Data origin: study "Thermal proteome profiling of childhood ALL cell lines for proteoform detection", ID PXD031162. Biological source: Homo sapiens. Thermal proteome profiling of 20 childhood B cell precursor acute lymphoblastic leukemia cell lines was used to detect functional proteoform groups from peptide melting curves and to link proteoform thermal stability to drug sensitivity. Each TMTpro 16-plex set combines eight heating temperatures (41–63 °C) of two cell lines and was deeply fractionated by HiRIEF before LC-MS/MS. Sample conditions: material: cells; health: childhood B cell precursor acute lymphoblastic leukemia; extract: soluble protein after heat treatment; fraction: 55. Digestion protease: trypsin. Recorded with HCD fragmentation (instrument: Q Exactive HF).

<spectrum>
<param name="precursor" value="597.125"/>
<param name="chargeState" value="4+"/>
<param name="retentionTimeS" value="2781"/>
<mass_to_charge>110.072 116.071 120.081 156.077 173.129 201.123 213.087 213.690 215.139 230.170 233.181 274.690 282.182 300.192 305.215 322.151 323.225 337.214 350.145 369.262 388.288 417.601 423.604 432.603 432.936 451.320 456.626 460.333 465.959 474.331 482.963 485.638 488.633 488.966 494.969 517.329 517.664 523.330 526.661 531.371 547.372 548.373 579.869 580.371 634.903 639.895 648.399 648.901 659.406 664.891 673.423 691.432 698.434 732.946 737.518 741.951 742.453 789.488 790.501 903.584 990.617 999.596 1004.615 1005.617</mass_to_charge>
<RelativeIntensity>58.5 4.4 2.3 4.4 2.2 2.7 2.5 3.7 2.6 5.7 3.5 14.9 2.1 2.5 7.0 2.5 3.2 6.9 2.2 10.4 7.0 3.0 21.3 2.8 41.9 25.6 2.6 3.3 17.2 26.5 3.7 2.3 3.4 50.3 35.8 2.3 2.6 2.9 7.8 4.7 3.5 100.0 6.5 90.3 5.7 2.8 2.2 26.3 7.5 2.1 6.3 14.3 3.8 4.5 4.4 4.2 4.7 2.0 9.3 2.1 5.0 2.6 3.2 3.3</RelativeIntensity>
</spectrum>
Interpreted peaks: 110.07 immonium H, 173.13 int SI-CO, 201.12 int SI, 213.09 int PD, 274.69 y2^2+, 282.18 int VSI-H2O, 300.19 int VSI, 305.22 cleaved tag, 337.21 y3-H2O^2+, 350.15 int PDH, 369.26 b1^2+, 432.94 b6^3+, 451.32 y1, 465.96 b7^3+, 474.33 b3^2+, 494.97 b8^3+, 548.37 y2, 580.37 b5^2+, 639.90 b6-H2O^2+, 648.90 b6^2+, 673.42 y3-H2O, 691.43 y3, 698.43 b7^2+, 732.95 b8-H2O^2+, 737.52 b1, 741.95 b8^2+, 742.45 b8^2+ iso1, 789.49 b9-H2O^2+, 790.50 y4, 903.58 y5, 990.62 y6
Call: [TMTpro]-K[TMTpro]PLPDHVSIVE[Methyl]PK[TMTpro] (90%)
Molecular formula: C92[13C]21H188N20[15N]6O28
Protein match: Small ribosomal subunit protein uS3 (RPS3, P23396)
Location: 202-214
Order taken from the database: P2-L3, P4-D5